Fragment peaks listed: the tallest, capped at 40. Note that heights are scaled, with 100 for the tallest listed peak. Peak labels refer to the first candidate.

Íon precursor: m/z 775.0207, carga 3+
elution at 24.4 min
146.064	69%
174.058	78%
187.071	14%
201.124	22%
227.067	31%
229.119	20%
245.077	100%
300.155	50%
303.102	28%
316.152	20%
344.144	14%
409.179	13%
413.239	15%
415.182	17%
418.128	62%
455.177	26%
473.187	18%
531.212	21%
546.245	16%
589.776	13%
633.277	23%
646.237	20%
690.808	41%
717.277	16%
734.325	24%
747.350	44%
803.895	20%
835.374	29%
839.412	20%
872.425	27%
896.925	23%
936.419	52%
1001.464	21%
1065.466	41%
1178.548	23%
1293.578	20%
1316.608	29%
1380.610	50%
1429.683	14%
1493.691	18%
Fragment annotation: 146.064 -> a1, 174.058 -> b1, 187.071 -> internal DA, 201.124 -> internal LS, 227.067 -> internal ED-H2O, 229.119 -> internal DL, 245.077 -> internal ED, 300.155 -> internal LDA, 303.102 -> b2, 316.152 -> internal LSD, 344.144 -> internal DLD, 413.239 -> internal LDAL, 415.182 -> internal DLDA, 418.128 -> b3, 473.187 -> internal EDLD, 531.212 -> b4, 546.245 -> y4, 589.776 -> y10(2+), 633.277 -> y5, 646.237 -> b5, 690.808 -> y12(2+), 717.277 -> b6, 734.325 -> y6, 747.350 -> y13(2+), 803.895 -> y14(2+), 835.374 -> y7, 839.412 -> y15(2+), 872.425 -> y8-CH4SO, 896.925 -> y16(2+), 936.419 -> y8, 1001.464 -> y9-CH4SO, 1065.466 -> y9, 1178.548 -> y10, 1293.578 -> y11, 1316.608 -> y12-CH4SO, 1380.610 -> y12, 1493.691 -> y13
Proposed peptide: (ac)-MEDLDALLSDLETTTSHM(ox)SR
Confidence: confident
Alternative assignments: n/a
Formula: C94H155N25O39S2
Theoretical neutral mass: 2322.0355 Da
Mass error: +2.0 ppm
Explained intensity: 96%
Cleavages seen: 16 of 19

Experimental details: Enzyme used for proteolysis: trypsin. Spectra were acquired by HCD fragmentation.